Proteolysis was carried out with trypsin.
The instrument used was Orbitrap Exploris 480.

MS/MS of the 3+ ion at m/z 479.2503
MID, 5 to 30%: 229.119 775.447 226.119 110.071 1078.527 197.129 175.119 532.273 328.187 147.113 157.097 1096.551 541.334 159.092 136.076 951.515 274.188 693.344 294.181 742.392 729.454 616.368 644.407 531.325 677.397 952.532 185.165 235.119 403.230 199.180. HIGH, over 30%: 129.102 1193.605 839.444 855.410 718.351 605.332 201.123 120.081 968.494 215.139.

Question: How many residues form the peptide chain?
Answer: A total of 11 residues.

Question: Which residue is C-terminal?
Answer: Arginine, i.e. R.

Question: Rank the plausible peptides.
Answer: {"ELPQIHWEEVR": "99%"}

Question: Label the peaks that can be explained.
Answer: 175.12 [y1]; 274.19 [y2]; 403.23 [y3]; 532.27 [y4]; 718.35 [y5]; 855.41 [y6]; 968.49 [y7]; 1096.55 [y8]; 1193.61 [y9]; 215.14 [a2]; 110.07 [immonium H]; 159.09 [immonium W]

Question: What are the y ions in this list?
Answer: y1, y2, y3, y4, y5, y6, y7, y8 and y9.

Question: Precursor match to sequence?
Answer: We calculate m/z 479.2491, so the error is +2.4 ppm.